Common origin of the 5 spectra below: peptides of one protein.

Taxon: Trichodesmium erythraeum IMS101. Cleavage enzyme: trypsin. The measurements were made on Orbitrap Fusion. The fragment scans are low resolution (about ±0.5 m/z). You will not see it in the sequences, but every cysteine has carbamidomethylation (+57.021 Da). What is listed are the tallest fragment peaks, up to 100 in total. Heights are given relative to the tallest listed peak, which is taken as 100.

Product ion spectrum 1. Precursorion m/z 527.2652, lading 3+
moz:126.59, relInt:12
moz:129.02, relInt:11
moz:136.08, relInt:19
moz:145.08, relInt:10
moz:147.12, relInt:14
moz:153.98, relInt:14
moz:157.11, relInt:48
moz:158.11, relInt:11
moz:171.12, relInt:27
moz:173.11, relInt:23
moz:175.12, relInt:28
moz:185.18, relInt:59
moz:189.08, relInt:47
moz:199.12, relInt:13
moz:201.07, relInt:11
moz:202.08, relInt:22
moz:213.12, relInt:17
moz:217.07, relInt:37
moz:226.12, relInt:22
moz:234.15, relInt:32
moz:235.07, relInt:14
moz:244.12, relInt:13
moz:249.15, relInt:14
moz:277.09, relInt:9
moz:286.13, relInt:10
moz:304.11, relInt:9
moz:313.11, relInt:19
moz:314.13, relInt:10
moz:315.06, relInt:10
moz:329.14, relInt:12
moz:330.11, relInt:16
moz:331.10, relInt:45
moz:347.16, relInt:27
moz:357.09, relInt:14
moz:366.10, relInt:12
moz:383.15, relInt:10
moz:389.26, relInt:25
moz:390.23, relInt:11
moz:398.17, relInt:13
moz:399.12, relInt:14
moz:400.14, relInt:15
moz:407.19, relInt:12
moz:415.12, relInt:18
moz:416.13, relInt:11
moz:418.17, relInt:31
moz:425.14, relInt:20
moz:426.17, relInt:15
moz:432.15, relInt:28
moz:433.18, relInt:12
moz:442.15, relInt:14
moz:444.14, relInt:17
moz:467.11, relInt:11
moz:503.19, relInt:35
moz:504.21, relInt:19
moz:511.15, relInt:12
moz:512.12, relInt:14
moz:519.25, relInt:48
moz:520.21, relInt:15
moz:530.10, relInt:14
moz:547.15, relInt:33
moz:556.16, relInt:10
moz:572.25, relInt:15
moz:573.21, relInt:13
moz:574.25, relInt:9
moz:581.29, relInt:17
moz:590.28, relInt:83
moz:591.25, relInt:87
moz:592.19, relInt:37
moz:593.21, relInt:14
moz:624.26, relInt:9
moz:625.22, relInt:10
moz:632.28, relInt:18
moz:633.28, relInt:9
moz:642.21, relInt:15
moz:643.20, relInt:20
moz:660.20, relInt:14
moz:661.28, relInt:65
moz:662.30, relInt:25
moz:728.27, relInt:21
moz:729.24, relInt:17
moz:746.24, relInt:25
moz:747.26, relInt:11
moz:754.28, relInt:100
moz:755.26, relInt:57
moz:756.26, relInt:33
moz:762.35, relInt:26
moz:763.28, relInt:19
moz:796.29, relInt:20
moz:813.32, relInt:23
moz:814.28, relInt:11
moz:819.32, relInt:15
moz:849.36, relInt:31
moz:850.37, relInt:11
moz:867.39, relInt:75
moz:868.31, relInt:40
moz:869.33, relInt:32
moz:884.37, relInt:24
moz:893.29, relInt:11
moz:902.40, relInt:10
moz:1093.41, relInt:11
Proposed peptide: SENSELASTAATALSK
Conf.: very strong, 99%
Explained peaks:
129.02  y1-H2O
147.12  y1
189.08  a2
217.07  b2
234.15  y2
329.14  y3-H2O
330.11  y3-NH3
331.10  b3
347.16  y3
400.14  b4-H2O or y4-H2O
418.17  y4
425.14  y9++
519.25  y5
520.21  y5 isotope
530.10  b5-NH3
547.15  b5
572.25  y6-H2O
590.28  y6
625.22  y13++
632.28  a6
642.21  b6-H2O
643.20  b6-NH3
660.20  b6
661.28  y7
662.30  y7 isotope
762.35  y8
849.36  y9
850.37  y9 isotope

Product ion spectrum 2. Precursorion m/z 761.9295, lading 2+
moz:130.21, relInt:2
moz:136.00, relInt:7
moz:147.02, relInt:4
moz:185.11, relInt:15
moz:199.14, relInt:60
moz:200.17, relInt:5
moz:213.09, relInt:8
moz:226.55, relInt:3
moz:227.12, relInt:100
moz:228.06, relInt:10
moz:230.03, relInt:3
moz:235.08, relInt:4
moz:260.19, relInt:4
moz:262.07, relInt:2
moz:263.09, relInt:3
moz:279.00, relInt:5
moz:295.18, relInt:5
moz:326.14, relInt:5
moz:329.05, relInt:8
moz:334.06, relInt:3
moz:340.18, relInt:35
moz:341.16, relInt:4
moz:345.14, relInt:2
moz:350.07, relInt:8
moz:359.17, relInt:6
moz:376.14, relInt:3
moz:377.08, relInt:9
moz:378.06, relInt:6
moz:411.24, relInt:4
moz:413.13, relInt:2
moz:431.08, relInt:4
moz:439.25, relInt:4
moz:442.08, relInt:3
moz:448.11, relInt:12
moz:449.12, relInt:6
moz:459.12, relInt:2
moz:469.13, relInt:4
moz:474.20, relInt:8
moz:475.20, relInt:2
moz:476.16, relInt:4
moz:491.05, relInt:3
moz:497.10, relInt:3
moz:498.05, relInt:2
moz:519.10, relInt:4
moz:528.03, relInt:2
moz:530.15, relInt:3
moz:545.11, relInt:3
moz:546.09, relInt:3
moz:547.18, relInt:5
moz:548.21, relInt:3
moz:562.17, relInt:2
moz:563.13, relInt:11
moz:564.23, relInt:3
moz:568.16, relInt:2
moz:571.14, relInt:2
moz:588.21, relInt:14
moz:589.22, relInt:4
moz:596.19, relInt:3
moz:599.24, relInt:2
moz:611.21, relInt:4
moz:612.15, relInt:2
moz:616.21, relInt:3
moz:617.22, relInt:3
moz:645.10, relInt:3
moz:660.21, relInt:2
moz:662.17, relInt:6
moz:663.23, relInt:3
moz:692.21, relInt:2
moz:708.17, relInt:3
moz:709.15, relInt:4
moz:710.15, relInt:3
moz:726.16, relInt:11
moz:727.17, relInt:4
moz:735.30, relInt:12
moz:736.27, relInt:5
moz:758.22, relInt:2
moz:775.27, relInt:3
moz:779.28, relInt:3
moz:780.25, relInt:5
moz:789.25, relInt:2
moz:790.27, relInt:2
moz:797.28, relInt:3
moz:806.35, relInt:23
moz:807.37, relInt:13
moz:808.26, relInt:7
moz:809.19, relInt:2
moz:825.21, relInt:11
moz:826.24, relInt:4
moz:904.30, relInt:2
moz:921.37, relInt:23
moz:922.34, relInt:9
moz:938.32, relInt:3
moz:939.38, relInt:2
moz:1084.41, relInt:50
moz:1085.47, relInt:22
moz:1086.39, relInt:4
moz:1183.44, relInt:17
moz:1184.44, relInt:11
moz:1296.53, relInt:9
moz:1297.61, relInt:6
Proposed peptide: ILLVYDAFNDVIK
Conf.: very strong, 99%
Explained peaks:
136.00  Imm-Y
147.02  y1
199.14  a2
227.12  b2
260.19  y2
340.18  b3
359.17  y3
411.24  a4
439.25  b4
474.20  y4
475.20  y4 isotope
588.21  y5
589.22  y5 isotope
735.30  y6
736.27  y6 isotope
806.35  y7
807.37  y7 isotope
904.30  y8-NH3
921.37  y8
922.34  y8 isotope
1084.41  y9
1085.47  y9 isotope
1183.44  y10
1184.44  y10 isotope
1296.53  y11
1297.61  y11 isotope

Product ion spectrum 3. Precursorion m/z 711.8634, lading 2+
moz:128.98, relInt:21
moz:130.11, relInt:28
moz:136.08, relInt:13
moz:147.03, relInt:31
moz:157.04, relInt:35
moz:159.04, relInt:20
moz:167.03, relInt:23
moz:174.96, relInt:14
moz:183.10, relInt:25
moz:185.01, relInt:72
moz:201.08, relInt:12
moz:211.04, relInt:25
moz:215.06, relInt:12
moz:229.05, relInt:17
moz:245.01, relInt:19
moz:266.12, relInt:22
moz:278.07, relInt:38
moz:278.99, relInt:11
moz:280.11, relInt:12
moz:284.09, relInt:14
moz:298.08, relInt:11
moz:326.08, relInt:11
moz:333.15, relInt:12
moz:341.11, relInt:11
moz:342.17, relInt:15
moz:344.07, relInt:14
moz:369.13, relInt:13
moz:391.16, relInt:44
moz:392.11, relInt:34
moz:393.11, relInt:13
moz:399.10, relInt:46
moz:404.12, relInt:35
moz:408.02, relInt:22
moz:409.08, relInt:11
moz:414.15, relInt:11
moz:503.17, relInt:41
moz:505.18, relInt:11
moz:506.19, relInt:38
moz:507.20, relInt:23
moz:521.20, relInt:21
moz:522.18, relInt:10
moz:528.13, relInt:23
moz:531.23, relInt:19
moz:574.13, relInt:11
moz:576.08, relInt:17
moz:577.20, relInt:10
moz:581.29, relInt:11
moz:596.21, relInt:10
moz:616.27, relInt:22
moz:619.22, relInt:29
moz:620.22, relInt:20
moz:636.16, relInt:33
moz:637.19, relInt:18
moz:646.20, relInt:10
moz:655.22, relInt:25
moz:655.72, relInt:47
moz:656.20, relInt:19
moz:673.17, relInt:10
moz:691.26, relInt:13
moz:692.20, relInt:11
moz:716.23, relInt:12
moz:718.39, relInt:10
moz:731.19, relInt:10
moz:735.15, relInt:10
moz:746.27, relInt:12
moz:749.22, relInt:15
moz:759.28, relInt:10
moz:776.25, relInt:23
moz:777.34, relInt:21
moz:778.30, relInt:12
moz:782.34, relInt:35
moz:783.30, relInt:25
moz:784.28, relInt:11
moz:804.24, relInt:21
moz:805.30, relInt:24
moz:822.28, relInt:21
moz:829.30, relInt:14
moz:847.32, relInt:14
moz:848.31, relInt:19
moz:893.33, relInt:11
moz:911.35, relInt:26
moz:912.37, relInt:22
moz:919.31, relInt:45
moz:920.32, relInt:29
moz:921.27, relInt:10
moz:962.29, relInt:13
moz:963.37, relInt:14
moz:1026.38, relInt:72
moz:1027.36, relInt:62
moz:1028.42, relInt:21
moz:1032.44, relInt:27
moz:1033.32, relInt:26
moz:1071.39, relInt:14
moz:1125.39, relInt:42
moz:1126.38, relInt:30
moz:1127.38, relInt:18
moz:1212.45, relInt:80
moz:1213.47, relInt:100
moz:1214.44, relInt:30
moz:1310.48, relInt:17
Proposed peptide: IPSVDEYLDIMK
Conf.: very strong, 99%
Explained peaks:
136.08  Imm-Y
147.03  y1
183.10  a2
211.04  b2
278.07  y2
280.11  b3-H2O
298.08  b3
369.13  a4
391.16  y3
506.19  y4
619.22  y5
655.72  y11++
782.34  y6
804.24  b7
893.33  y7-H2O
911.35  y7
1026.38  y8
1032.44  b9
1125.39  y9
1126.38  y9 isotope
1212.45  y10

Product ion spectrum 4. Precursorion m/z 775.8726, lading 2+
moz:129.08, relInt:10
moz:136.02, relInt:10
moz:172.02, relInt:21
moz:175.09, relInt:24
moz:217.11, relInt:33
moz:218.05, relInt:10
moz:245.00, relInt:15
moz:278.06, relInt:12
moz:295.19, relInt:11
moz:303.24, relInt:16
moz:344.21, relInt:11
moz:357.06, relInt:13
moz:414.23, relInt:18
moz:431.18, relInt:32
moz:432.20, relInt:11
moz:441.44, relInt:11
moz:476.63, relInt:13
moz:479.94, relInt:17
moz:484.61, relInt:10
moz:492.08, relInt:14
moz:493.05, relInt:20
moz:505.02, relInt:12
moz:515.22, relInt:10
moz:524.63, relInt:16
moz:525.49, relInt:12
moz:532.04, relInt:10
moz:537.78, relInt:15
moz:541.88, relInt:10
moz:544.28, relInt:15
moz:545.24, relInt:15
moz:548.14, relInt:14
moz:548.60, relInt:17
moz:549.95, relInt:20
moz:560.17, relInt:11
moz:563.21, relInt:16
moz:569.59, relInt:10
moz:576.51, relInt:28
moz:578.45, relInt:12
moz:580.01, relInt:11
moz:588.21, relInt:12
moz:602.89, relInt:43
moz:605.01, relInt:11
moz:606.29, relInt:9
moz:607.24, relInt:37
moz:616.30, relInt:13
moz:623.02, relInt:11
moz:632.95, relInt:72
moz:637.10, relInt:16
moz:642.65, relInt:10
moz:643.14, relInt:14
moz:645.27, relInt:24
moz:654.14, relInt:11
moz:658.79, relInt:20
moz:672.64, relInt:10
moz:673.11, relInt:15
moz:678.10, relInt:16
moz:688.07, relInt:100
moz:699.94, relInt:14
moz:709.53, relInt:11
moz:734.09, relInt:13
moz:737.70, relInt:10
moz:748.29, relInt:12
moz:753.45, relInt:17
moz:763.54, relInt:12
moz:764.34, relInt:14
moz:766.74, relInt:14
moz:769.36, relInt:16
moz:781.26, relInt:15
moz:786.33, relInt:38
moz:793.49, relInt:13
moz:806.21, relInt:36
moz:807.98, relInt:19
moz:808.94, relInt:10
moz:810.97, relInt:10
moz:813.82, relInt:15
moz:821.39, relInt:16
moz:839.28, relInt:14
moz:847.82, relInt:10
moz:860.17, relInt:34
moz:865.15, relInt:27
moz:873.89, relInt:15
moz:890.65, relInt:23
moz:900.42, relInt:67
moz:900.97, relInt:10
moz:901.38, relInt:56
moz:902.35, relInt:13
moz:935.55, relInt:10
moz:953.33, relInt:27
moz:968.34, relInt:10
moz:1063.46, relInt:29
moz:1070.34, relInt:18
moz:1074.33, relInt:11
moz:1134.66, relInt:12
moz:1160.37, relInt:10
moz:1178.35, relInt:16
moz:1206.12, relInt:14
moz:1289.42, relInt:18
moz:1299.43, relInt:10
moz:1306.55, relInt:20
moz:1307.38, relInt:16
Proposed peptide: MLENYNNQIQQR
Conf.: very strong, 99%
Explained peaks:
136.02  Imm-Y
175.09  y1
217.11  a2
245.00  b2
303.24  y2
431.18  y3
432.20  y3 isotope
544.28  y4
748.29  b6-NH3
766.74  precursor-H2O++
769.36  y6-NH3
786.33  y6
900.42  y7
1063.46  y8
1306.55  y10
1307.38  y10 isotope

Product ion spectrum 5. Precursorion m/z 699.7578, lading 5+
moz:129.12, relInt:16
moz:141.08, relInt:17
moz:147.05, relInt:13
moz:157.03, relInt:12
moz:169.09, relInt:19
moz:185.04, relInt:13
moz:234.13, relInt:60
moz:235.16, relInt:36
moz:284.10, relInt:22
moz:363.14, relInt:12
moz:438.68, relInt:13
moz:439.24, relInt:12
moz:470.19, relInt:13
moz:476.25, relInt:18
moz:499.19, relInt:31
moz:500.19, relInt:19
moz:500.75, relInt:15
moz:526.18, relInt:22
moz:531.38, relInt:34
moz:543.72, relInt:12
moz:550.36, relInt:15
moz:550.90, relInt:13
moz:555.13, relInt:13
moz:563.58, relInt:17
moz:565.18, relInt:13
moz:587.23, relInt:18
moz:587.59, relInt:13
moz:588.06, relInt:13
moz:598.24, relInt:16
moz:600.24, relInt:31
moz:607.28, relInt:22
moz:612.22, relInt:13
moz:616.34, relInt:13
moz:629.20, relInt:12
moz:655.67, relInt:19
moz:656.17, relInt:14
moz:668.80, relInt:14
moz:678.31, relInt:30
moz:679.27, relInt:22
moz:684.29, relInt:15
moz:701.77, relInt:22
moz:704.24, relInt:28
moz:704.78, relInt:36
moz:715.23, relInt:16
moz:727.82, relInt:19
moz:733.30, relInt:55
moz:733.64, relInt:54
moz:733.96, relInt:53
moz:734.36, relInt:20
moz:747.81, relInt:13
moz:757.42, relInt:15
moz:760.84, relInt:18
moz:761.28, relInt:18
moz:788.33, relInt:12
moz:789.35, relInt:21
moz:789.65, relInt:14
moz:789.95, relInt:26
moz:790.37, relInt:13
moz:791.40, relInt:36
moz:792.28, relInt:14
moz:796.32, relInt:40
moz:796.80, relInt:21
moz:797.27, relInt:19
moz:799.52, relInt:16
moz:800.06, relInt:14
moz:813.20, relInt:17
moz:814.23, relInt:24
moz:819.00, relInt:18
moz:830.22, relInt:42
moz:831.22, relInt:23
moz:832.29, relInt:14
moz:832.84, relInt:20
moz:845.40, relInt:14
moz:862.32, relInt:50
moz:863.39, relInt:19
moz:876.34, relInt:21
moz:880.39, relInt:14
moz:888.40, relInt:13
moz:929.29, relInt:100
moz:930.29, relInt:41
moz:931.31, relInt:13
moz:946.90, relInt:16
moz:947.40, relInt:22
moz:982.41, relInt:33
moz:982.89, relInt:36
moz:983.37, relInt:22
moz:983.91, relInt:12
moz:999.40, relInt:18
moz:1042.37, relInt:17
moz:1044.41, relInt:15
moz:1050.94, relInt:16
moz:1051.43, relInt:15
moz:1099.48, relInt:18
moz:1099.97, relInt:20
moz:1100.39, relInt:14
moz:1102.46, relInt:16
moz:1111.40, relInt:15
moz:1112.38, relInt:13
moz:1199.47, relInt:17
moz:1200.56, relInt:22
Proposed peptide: VPGETNTDDLSPAPHATTRPDIPLHALAMLESK
Conf.: very strong, 99%
Explained peaks:
147.05  y1
169.09  a2
234.13  y2
363.14  y3
476.25  y4
598.24  b6
607.28  y5
678.31  y6
733.30  y20+++
791.40  y7
792.28  y7 isotope
796.32  b8-H2O
814.23  b8
845.40  y8-NH3
862.32  y8
863.39  y8 isotope
929.29  b9
930.29  b9 isotope
946.90  y17++
982.89  y18++
999.40  y9
1042.37  b10
1050.94  y19++
1111.40  b11-H2O

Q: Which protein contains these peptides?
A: Aconitate hydratase B (Tery_0664, Q118H1).

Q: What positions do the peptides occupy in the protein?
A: MLENYNNQIQQR (1-12), SENSELASTAATALSK (108-123), ILLVYDAFNDVIK (124-136), VPGETNTDDLSPAPHATTRPDIPLHALAMLESK (174-206), IPSVDEYLDIMK (809-820).

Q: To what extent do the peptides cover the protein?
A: covered=86; length=869 residues; coverage=10%